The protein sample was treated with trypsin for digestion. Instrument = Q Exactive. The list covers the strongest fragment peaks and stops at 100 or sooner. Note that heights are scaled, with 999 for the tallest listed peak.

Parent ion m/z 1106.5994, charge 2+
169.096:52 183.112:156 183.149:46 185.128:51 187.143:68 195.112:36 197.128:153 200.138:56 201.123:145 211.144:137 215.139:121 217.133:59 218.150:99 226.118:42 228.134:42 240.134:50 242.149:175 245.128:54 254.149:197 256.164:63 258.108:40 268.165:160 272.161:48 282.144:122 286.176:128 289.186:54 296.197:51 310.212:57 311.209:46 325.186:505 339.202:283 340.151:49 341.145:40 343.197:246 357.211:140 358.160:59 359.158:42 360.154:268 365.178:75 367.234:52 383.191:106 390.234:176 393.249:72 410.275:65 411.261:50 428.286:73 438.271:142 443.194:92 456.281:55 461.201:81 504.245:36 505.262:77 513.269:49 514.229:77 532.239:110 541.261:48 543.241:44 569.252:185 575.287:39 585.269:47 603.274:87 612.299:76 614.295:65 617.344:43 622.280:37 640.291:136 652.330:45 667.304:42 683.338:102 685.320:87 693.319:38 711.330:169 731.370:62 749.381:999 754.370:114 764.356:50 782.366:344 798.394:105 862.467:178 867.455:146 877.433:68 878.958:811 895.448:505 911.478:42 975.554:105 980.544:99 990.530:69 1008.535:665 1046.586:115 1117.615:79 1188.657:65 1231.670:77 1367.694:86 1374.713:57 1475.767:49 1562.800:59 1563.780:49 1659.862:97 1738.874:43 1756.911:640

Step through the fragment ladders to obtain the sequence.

Precursor record: m/z 1106.5994 | charge 2+ | neutral mass 2211.184 Da.

The y ions, taken from the C-terminus, build up from water plus a proton (19.018):
y2 218.150: +199.132 = a gap that fits A + K (order open)
y3 289.186: +71.036 = A
y4 390.234: +101.048 = T
y5 505.262: +115.028 = D
y6 652.330: +147.068 = F
y7 749.381: +97.051 = P
y8 862.467: +113.086 = L/I
y9 975.554: +113.087 = L/I
y10 1046.586: +71.032 = A
y11 1117.615: +71.029 = A
y12 1188.657: +71.042 = A
y14 1374.713: +186.056 = a gap that fits A + D, or E + G (order open)
y15 1475.767: +101.054 = T
y16 1562.800: +87.033 = S
y17 1659.862: +97.062 = P
y18 1756.911: +97.049 = P
Spacing between the final y ion and MH+: 455.28 = unidentified residues

b ladder (N-terminus first), start = proton (1.007):
b 242.149: +241.142 = a gap that fits L/I + Q (order open)
b 343.197: +101.048 = T
b 456.281: +113.084 = L/I

Reading, N- to C-terminus: [241.142 Da]TLPPST[186.056 Da]AAALLPFDTA[199.132 Da] (unresolved stretches are given as masses). Each L may be isoleucine.

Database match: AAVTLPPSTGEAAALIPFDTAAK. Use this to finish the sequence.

241.142 Da is AAV, whose residues add up to 241.143.
186.056 Da is GE, whose residues add up to 186.064.
199.132 Da is AK, whose residues add up to 199.132.
The peptide's calculated mass is 2211.179 Da.

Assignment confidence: 99%
Ion assignments:
183.15: internal-LP-28
185.13: internal-AL
187.14: internal-TL-28
195.11: internal-PP
197.13: internal-TL-18
200.14: y2-18
201.12: y2-17
211.14: internal-LP
215.14: internal-TL
217.13: internal-PF-28
218.15: y2
242.15: b3
245.13: internal-PF
256.16: internal-AAL
258.11: internal-GEA
272.16: y3-17
282.14: internal-PPS
289.19: y3
325.19: b4-18
343.20: b4
359.16: internal-TGEA
360.15: internal-PFD
383.19: internal-PPST
390.23: y4
411.26: internal-VTLP
428.29: a5
438.27: b5-18
456.28: b5
461.20: internal-PFDT
505.26: y5
532.24: internal-PFDTA
543.24: internal-PSTGEA
569.25: internal-PPSTGE
603.27: internal-PFDTAA
652.33: y6
731.37: y7-18
749.38: y7
862.47: y8
878.96: y18^2+
975.55: y9
1046.59: y10
1117.62: y11
1188.66: y12
1374.71: y14
1475.77: y15
1562.80: y16
1659.86: y17
1756.91: y18